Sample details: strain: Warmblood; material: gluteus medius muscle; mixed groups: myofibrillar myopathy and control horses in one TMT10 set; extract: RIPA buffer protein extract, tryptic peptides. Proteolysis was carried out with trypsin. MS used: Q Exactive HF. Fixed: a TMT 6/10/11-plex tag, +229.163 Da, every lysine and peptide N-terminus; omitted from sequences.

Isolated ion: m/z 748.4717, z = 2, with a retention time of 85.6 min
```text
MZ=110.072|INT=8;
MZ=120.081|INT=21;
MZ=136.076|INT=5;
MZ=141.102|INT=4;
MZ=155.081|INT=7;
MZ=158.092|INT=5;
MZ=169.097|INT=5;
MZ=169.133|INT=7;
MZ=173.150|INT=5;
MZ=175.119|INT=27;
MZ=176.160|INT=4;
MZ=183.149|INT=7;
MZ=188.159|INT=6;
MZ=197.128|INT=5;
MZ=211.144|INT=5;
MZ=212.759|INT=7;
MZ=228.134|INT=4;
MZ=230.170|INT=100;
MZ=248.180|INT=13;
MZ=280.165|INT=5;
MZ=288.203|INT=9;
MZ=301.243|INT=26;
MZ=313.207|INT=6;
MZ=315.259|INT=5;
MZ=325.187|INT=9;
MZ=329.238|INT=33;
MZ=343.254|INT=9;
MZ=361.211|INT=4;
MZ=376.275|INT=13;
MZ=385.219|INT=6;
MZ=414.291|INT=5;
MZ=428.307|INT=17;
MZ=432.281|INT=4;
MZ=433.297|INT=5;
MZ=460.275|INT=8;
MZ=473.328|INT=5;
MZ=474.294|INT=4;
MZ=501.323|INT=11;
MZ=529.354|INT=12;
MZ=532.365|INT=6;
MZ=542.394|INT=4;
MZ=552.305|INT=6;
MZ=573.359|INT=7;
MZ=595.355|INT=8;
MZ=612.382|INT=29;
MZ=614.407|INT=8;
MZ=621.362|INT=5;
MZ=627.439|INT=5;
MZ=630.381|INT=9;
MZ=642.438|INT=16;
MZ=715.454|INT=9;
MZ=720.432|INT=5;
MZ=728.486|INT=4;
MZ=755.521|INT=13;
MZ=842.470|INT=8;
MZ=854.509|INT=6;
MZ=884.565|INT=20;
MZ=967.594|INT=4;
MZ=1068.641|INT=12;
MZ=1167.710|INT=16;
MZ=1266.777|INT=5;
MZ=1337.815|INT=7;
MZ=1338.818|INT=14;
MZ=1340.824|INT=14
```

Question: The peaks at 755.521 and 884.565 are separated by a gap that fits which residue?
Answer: The gap amounts to 129.044; the matching residue is glutamate (E) at residue mass 129.043.

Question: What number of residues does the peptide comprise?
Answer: Peptide length = 11 residues.

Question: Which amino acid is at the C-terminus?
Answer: Arginine, R.

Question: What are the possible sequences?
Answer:
#1 VVTLLEPLNLR: near certain, 99%

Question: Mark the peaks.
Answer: 175.119 [y1]; 288.203 [y2]; 612.382 [y5]; 854.509 [y7]; 967.594 [y8]; 1068.641 [y9]; 1167.710 [y10]; 329.238 [b1]; 428.307 [b2]; 529.354 [b3]; 642.438 [b4]; 755.521 [b5]; 884.565 [b6]; 158.092 [y1-NH3]; 385.219 [y3-NH3]; 595.355 [y5-NH3]; 301.243 [a1]; 325.187 [internal PLN]; 230.170 [tag ion]

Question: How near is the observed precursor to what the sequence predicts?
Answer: By calculation the m/z is 748.4741, which means an error of -3.2 ppm.

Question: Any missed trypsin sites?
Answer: No, none.